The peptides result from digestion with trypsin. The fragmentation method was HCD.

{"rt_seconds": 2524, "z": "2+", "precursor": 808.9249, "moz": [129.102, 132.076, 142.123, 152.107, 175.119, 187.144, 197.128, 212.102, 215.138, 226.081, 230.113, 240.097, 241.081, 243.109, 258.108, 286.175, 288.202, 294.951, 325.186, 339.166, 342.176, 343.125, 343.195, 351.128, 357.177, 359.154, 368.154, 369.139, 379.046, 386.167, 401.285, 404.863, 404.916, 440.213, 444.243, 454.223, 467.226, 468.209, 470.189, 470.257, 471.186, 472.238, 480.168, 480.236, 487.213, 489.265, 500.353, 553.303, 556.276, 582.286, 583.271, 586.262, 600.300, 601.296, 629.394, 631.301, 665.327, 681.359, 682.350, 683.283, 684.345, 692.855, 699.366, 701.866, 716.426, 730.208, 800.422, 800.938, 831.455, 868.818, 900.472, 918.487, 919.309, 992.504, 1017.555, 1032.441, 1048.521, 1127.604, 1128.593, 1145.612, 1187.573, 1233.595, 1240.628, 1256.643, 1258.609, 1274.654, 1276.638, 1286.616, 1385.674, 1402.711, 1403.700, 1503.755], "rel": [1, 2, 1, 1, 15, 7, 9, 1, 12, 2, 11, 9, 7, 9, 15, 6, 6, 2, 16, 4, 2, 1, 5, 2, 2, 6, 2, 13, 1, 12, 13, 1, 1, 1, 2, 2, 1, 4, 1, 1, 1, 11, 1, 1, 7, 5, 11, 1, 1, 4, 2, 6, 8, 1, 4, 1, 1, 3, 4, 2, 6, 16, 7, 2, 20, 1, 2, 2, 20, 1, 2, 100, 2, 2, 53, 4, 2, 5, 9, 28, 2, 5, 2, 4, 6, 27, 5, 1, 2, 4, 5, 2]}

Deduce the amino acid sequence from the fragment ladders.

The precursor at m/z 808.9249 with charge 2+ has a neutral mass of 1615.835 Da.

y series, read from the C-terminus, beginning at water plus a proton (19.018):
y1 175.119: +156.101 = R
y2 288.202: +113.083 = L/I
y3 401.285: +113.083 = L/I
y4 500.353: +99.068 = V
y5 629.394: +129.041 = tentatively E
y6 716.426: +87.032 = S
y7 831.455: +115.029 = D
y8 918.487: +87.032 = S
y9 1017.555: +99.068 = V
y10 1145.612: +128.057 = Q
y11 1274.654: +129.042 = E
y12 1402.711: +128.057 = Q
y13 1503.755: +101.044 = T
End of the y ladder to MH+: 113.09 = L/I

b ions in order from the N-terminus, measured from a proton (1.007):
b2 215.138: +214.131 = a mass that would fit L/I + T
b3 343.195: +128.057 = Q
b4 472.238: +129.043 = E
b5 600.300: +128.062 = Q
b6 699.366: +99.066 = V

These singly charged ions give only part of the sequence: LTQEQVSDS<129.041>VLLR. Leu and Ile weigh the same, so both are written L.

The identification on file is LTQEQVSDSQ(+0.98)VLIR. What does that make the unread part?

Gap 129.041 -> Q(+0.98) (129.043)
Calculated mass 1615.842 Da; observed 1615.835 Da.

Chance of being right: 99%
Annotated peaks:
| m/z | ion |
|---|---|
| 175.119 | y1 |
| 288.202 | y2 |
| 401.285 | y3 |
| 500.353 | y4 |
| 629.394 | y5 |
| 716.426 | y6 |
| 831.455 | y7 |
| 918.487 | y8 |
| 1017.555 | y9 |
| 1145.612 | y10 |
| 1274.654 | y11 |
| 1402.711 | y12 |
| 701.866 | y12^2 |
| 1503.755 | y13 |
| 215.138 | b2 |
| 343.195 | b3 |
| 472.238 | b4 |
| 600.300 | b5 |
| 699.366 | b6 |
| 900.472 | y8-18 |
| 1127.604 | y10-18 |
| 1128.593 | y10-17 |
| 1256.643 | y11-18 |
| 1385.674 | y12-17 |
| 692.855 | y12-18^2 |
| 197.128 | b2-18 |
| 325.186 | b3-18 |
| 454.223 | b4-18 |
| 582.286 | b5-18 |
| 583.271 | b5-17 |
| 681.359 | b6-18 |
| 187.144 | a2 |
| 444.243 | a4 |
| 212.102 | internal-TQ-18 |
| 230.113 | internal-TQ |
| 240.097 | internal-QE-18 |
| 258.108 | internal-QE |
| 339.166 | internal-EQV-18 |
| 357.177 | internal-EQV |
| 359.154 | internal-TQE |
| 368.154 | internal-QEQ-18 |
| 386.167 | internal-QEQ |
| 487.213 | internal-TQEQ |